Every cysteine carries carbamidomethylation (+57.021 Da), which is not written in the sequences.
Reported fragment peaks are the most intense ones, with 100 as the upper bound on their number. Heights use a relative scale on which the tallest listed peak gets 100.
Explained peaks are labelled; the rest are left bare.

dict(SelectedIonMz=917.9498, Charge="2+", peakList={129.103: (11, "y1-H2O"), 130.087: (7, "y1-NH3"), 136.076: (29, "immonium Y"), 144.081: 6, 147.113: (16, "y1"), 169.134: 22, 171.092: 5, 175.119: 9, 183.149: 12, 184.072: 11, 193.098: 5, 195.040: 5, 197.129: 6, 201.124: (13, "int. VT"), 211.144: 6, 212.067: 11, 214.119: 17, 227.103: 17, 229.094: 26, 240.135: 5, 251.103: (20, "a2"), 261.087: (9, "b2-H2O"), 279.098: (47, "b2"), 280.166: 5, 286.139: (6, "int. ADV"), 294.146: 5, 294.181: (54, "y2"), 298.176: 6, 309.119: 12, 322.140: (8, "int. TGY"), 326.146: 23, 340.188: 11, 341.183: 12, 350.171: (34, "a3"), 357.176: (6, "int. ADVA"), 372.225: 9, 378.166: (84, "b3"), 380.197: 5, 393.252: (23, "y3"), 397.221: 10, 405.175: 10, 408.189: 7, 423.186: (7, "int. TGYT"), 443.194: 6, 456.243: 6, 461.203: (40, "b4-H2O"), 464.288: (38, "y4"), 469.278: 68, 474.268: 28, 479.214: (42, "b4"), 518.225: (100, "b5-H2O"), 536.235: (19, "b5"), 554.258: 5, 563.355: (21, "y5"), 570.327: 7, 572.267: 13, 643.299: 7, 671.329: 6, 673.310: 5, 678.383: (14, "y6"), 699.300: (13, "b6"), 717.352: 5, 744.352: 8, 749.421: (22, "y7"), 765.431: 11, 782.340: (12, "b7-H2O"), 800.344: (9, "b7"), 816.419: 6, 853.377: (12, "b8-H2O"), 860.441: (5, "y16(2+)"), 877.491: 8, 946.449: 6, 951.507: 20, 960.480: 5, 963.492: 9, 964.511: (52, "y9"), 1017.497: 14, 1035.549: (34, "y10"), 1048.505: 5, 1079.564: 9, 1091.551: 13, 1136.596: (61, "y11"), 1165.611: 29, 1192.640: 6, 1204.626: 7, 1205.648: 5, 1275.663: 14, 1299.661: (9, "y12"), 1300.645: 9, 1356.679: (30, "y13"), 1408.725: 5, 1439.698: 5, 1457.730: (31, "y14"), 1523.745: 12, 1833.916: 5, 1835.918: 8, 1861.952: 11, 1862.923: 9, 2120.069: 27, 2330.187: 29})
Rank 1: [Formyl]-SYVTGYTASQADVAVFK, probability 70%; alternatively S[Formyl]YVTGYTASQADVAVFK, probability 20%
Positional isomers that this scan does not fully resolve.
Taxon: Sordaria macrospora

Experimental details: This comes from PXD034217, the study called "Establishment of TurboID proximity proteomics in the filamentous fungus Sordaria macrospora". Sample source (organism): Sordaria macrospora. Protein cleavage by trypsin. Which instrument? Q Exactive HF. Fragment peaks have been charge-reduced to 1+ wherever their charge could be determined.